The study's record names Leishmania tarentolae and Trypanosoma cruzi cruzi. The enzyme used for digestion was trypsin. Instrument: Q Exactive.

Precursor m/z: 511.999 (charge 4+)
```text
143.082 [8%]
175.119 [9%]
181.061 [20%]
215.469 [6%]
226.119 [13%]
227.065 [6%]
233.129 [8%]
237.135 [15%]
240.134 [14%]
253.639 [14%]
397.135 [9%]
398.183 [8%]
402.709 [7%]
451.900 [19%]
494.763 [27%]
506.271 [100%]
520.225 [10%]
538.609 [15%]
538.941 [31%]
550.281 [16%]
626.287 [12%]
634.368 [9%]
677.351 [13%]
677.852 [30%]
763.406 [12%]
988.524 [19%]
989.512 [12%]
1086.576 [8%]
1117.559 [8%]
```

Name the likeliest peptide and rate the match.
QDSTPYHVEPQEKPAYR - near certain

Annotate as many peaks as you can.
175.119: y1, 506.271: y4, 253.639: y4²⁺, 634.368: y5, 763.406: y6, 988.524: y8, 494.763: y8²⁺, 1117.559: y9, 677.351: y11²⁺, 451.900: y11³⁺, 538.609: y13³⁺, 550.281: y9-H2O²⁺, 227.065: b2-NH3, 520.225: b9-H2O²⁺, 226.119: PQ internal, 237.135: HV internal, 398.183: PYH internal, 626.287: PYHVE internal